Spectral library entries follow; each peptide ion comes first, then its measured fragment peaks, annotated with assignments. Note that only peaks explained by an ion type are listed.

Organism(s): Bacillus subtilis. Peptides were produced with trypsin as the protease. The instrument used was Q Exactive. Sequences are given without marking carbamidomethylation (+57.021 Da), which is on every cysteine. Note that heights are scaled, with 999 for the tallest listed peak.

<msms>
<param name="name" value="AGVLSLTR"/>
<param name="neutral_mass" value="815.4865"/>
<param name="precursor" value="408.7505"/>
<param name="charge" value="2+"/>
<mz_values>101.070 129.066 129.102 157.096 175.118 183.113 185.163 197.128 200.139 201.123 213.158 215.138 228.132 259.137 276.165 295.186 313.224 341.216 389.247 476.284 571.351 589.359 688.434 745.461</mz_values>
<intensity_values>47 93 117 31 120 98 227 20 48 59 64 34 375 56 69 32 18 167 153 819 64 999 81 122</intensity_values>
<annotation>"a_2" "b_2" "int. GV-28" "int. GV" "y_1" "int. LS-18" "int. VL-28" "int. LT-18" "a_3" "int. LS" "int. VL" "int. LT" "b_3" "y_2-17" "y_2" "y_5(2+)" "a_4" "b_4" "y_3" "y_4" "y_5-18" "y_5" "y_6" "y_7"</annotation>
</msms>
Probability correct: 0.99

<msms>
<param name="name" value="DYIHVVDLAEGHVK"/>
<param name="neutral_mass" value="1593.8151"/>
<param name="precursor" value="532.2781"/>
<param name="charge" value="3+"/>
<mz_values>102.055 110.072 129.102 130.086 136.075 147.113 157.133 185.127 195.086 237.134 246.179 251.103 251.148 276.147 279.096 320.669 324.129 383.234 423.194 440.259 451.229 529.242 569.299 602.326 628.306 640.340 842.405 868.453 955.477</mz_values>
<intensity_values>272 519 395 201 349 231 247 99 94 231 81 802 216 95 214 184 182 87 102 472 231 283 734 107 456 853 999 86 266</intensity_values>
<annotation>"imm. E" "imm. H" "y_1-18" "y_1-17" "imm. Y" "y_1" "int. LA-28" "int. LA" "int. GH" "int. HV" "y_2" "a_2" "int. IH" "y_5-18(2+)" "b_2" "y_6(2+)" "int. EGH" "y_3" "int. EGHV" "y_4" "int. HVVD" "b_4" "y_5" "y_11(2+)" "b_5" "y_6" "b_7" "y_8" "b_8"</annotation>
</msms>
Probability correct: 0.99

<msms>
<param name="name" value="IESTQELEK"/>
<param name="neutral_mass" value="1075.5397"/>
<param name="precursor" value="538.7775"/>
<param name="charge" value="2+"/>
<mz_values>101.072 102.055 129.102 130.086 147.111 215.138 243.134 258.144 276.152 371.194 389.241 446.191 518.283 559.267 646.345 670.310 688.312 747.387 834.413 945.451 946.439 963.464</mz_values>
<intensity_values>47 116 183 80 118 747 490 65 48 31 110 86 71 51 62 49 32 90 999 130 54 366</intensity_values>
<annotation>"imm. Q" "imm. E" "y_1-18" "y_1-17" "y_1" "a_2" "b_2" "y_2-18" "y_2" "int. QEL" "y_3" "int. ESTQ" "y_4" "b_5" "y_5" "b_6-18" "b_6" "y_6" "y_7" "y_8-18" "y_8-17" "y_8"</annotation>
</msms>
Probability correct: 0.99

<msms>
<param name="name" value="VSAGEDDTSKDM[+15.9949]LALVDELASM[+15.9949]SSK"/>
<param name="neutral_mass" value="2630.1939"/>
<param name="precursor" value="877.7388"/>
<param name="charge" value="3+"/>
<mz_values>129.102 159.112 169.097 185.127 187.107 240.134 321.176 555.235 562.277 626.282 626.756 674.277 683.286 709.804 718.804 739.362 775.365 850.402 868.411 983.426 1018.502 1082.513 1187.516 1195.566 1266.578</mz_values>
<intensity_values>160 234 224 105 362 275 133 354 147 611 221 99 124 132 229 276 123 144 222 999 195 608 114 358 220</intensity_values>
<annotation>"y_1-18" "a_2" "b_2-18" "int. LA" "b_2" "b_3-18" "y_3" "y_5" "y_6-64" "y_6" "b_12(2+)" "b_13-18(2+)" "b_13(2+)" "b_14-18(2+)" "b_14(2+)" "y_7" "b_15(2+)" "y_8-18" "y_8" "y_9" "y_10-64" "y_10" "y_22(2+)" "y_11" "y_24(2+)"</annotation>
</msms>
Probability correct: 0.99